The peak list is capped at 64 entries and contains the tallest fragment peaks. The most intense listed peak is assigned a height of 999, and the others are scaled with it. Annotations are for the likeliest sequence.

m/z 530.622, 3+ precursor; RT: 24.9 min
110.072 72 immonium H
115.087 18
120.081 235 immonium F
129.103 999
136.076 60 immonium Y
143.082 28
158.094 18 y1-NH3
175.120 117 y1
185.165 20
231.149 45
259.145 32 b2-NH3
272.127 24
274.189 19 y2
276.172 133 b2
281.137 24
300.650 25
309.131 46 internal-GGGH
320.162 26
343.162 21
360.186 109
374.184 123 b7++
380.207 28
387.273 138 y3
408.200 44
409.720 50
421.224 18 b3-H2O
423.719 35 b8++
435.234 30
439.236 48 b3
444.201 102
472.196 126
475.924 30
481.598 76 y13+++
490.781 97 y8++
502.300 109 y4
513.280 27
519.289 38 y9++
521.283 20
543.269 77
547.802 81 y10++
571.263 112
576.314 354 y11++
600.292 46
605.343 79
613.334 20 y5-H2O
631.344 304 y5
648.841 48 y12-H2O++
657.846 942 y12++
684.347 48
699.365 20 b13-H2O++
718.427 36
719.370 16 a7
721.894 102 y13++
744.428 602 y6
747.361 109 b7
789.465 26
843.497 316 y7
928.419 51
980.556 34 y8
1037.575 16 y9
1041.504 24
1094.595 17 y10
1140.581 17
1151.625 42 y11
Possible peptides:
1. FKYGGGHVIEDLVR: 0.99
Modified residues: none
Bonds covered: 13 of 13
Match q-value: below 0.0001
Protein match: Homocysteine biosynthesis enzyme sulfur-incorporation domain-containing protein (DVU_2938, Q727B7)
Protein positions: 116-129
Species: Nitratidesulfovibrio vulgaris
Neutral mass: 1588.844 Da
Order taken from the database: none

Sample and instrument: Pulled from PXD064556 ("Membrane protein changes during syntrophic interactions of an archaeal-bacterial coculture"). Species listed for the study: Nitratidesulfovibrio vulgaris str. Hildenborough and Methanococcus maripaludis S2. The sample: material: whole cells; medium: CCMA medium, anaerobic, 37 °C; time: stationary phase. Proteolysis: trypsin. MS instrument: Orbitrap Exploris 480 | fragmentation: HCD.